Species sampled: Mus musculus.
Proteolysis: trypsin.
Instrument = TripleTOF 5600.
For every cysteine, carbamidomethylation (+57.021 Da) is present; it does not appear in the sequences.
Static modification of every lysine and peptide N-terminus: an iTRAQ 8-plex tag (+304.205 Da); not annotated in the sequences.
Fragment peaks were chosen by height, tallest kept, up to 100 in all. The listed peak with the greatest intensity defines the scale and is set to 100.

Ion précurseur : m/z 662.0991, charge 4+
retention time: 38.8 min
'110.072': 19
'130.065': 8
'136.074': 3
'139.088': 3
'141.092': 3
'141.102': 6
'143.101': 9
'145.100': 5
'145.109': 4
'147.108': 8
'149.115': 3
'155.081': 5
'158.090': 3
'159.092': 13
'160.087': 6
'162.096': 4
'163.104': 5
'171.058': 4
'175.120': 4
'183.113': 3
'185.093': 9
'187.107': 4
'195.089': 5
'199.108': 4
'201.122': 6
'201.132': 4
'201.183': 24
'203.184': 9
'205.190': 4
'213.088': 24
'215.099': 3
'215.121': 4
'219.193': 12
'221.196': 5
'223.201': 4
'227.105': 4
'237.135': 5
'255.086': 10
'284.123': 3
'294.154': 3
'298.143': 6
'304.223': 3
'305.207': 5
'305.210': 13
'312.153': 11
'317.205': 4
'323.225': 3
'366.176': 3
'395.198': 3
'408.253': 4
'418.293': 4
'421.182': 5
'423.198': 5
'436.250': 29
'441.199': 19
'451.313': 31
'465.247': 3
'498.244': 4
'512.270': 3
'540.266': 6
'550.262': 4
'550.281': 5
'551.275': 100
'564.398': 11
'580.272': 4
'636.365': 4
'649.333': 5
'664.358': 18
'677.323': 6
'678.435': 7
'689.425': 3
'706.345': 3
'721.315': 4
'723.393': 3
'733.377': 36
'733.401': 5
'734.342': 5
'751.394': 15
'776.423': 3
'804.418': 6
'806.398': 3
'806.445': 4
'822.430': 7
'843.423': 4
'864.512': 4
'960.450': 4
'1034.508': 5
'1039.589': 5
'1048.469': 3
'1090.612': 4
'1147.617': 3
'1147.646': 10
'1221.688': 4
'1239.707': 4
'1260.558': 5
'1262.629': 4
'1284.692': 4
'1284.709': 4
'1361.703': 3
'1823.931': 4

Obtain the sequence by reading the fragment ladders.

The precursor at m/z 662.0991, charge 4+, has a neutral mass of 2644.367 Da.

The y ladder begins at 19.018 (water plus a proton) and is read from the C-terminus:
y1 451.313: +432.295 = K(+304.21)
y2 564.398: +113.085 = L/I
y3 678.435: +114.037 = N
y4 864.512: +186.077 = W
y6 1090.612: +226.100 = possibly E + P (order not shown)
y7 1147.646: +57.034 = G
y8 1284.692: +137.046 = H
Mass difference, last y ion to MH+: 1360.68 = an unresolved gap

Here is the b series, read from the N-terminus and starting from a proton (1.007):
b1 436.250: +435.243 = M with the terminal +304.21
b2 551.275: +115.025 = D
b3 664.358: +113.083 = L/I
b4 751.394: +87.036 = S
b5 822.430: +71.036 = A
b7 1034.508: +212.078 = possibly D + P (order not shown)
b9 1262.629: +228.121 = possibly D + L/I, or E + V (order not shown)
b10 1361.703: +99.074 = V

Sequence with mass gaps: MDLSA(212.078 Da)(228.121 Da)VHG(226.100 Da)WNLK. L is written for L/I.

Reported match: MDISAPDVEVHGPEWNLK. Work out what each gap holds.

- PD: calculated 212.080, observed 212.078
- VE: calculated 228.111, observed 228.121
- PE: calculated 226.095, observed 226.100
Whole peptide: calculated 2644.378 Da, measured 2644.367.

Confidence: 0.99
Annotation:
| m/z | ion |
|---|---|
| 451.313 | y1 |
| 564.398 | y2 |
| 678.435 | y3 |
| 864.512 | y4 |
| 1090.612 | y6 |
| 1147.646 | y7 |
| 1284.692 | y8 |
| 806.445 | y11++ |
| 1823.931 | y13 |
| 436.250 | b1 |
| 551.275 | b2 |
| 664.358 | b3 |
| 751.394 | b4 |
| 822.430 | b5 |
| 1034.508 | b7 |
| 1262.629 | b9 |
| 1361.703 | b10 |
| 733.377 | b4-H2O |
| 804.418 | b5-H2O |
| 408.253 | a1 |
| 636.365 | a3 |
| 723.393 | a4 |
| 155.081 | int GP |
| 183.113 | int IS-H2O |
| 185.093 | int PD-CO |
| 187.107 | int DV-CO |
| 201.122 | int IS |
| 213.088 | int PD |
| 215.099 | int DV |
| 237.135 | int VH |
| 284.123 | int APD |
| 294.154 | int VHG |
| 312.153 | int PDV |
| 366.176 | int EVH |
| 421.182 | int HGPE |
| 423.198 | int EVHG |
| 540.266 | int PDVEV |
| 677.323 | int PDVEVH |
| 110.072 | immonium H |
| 159.092 | immonium W |
| 305.210 | tag ion |